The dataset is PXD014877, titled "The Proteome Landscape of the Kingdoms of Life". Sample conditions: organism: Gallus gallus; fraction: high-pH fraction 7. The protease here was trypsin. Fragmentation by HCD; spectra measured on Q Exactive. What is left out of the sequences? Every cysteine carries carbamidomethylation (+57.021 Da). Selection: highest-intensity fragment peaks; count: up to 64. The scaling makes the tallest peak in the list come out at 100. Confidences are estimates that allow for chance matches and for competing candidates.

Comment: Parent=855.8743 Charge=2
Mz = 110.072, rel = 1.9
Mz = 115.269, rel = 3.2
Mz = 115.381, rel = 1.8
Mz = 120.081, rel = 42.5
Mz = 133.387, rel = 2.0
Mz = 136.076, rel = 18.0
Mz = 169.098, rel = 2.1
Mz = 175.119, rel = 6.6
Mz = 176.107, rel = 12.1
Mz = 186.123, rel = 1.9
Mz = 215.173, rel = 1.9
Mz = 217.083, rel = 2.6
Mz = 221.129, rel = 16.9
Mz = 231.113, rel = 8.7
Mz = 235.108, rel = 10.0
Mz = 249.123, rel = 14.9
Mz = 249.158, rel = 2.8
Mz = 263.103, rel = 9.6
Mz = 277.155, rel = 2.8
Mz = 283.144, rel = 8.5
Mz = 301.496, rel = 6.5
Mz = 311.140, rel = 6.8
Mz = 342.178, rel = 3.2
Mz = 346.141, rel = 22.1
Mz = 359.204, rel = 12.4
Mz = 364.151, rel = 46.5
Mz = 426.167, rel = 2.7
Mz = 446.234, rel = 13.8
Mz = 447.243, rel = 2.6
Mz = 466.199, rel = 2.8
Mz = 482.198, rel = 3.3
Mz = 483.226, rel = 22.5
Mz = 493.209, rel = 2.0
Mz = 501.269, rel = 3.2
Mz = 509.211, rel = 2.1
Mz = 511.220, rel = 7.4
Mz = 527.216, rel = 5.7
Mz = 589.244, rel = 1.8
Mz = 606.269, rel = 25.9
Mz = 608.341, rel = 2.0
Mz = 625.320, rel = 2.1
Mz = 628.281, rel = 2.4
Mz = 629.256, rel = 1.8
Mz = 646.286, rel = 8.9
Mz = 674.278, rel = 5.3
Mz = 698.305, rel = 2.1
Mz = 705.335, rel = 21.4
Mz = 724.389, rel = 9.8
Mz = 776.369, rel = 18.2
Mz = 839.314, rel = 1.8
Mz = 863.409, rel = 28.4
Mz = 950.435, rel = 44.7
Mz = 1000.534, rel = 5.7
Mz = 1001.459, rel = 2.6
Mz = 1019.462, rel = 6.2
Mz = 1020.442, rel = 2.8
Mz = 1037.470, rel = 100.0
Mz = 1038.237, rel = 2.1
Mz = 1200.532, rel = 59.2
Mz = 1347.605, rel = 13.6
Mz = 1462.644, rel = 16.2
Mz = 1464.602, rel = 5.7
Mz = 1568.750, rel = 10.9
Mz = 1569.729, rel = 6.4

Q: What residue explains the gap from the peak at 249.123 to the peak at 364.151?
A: The gap comes to 115.028. The residue that fits is aspartate (D), residue mass 115.027.

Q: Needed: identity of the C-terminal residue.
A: R (arginine).

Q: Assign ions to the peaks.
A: 175.12: y1 +R | 359.20: y3 +PS | 446.23: y4 +S | 606.27: y5 +C | 705.34: y6 +V | 776.37: y7 +A | 863.41: y8 +S | 950.44: y9 +S | 1037.47: y10 +S | 1200.53: y11 +Y | 1347.61: y12 +F | 1462.64: y13 +D | 249.12: b2 +FT | 364.15: b3 +D | 511.22: b4 +F | 674.28: b5 +Y | 342.18: y3-NH3 | 589.24: y5-NH3 | 1019.46: y10-H2O | 1020.44: y10-NH3 | 231.11: b2-H2O | 346.14: b3-H2O | 493.21: b4-H2O | 221.13: a2 | 483.23: a4 | 646.29: a5 | 217.08: internal-TD | 235.11: internal-DF-CO | 263.10: internal-DF | 283.14: internal-FY-CO | 311.14: internal-FY | 426.17: internal-DFY | 527.22: internal-TDFY | 120.08: Imm-F | 136.08: Imm-Y

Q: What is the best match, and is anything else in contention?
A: FTDFYSSSAVCSPSR - 99%

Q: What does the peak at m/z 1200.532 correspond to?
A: The ion y11 accounts for m/z 1200.532: the last 11 residues (YSSSAVCSPSR), charge 1+.

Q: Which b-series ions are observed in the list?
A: b2, b3, b4 and b5.

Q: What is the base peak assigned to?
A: It is y10 at m/z 1037.470: the last 10 residues (SSSAVCSPSR), charge 1+.